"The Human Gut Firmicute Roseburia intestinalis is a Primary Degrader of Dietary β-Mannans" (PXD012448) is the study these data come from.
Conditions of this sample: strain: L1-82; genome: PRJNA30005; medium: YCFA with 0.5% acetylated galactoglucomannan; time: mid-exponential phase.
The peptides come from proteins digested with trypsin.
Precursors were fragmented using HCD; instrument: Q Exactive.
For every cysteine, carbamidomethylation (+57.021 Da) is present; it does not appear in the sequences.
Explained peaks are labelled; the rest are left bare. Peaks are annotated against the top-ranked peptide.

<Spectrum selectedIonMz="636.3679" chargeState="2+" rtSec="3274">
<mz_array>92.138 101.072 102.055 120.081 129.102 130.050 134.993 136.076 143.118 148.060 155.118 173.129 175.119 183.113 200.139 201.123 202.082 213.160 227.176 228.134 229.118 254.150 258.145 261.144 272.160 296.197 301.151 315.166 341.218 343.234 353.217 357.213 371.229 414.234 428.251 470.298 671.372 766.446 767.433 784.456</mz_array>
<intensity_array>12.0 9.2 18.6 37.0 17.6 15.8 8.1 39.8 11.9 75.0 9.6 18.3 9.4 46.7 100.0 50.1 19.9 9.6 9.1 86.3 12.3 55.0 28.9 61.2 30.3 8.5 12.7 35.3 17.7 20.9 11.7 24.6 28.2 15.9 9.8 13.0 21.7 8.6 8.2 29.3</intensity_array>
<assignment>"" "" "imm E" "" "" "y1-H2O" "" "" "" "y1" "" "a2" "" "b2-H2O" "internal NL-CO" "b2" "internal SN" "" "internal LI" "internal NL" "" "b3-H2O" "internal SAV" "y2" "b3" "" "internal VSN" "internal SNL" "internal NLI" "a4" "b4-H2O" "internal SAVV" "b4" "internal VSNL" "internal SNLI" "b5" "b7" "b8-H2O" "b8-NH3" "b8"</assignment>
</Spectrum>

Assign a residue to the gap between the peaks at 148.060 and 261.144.
Gap: 113.084 | Match: leucine or isoleucine (L/I) | Residue mass: 113.084

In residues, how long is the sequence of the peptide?
It contains 12 residues.

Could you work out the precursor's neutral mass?
The calculation (m/z − 1.00728) × 2 returns 1270.721 Da.

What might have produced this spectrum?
{"ISAVVSNLINIE": "confident, 99%"}

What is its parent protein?
Uncharacterized protein (ROSINTL182_08619, C7GFB4), residues 152 to 163; number of other genes with the same peptide: 1.

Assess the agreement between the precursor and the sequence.
Error +6.3 ppm vs. calculated m/z 636.3639.

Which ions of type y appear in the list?
y1 and y2.

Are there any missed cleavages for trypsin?
It has none.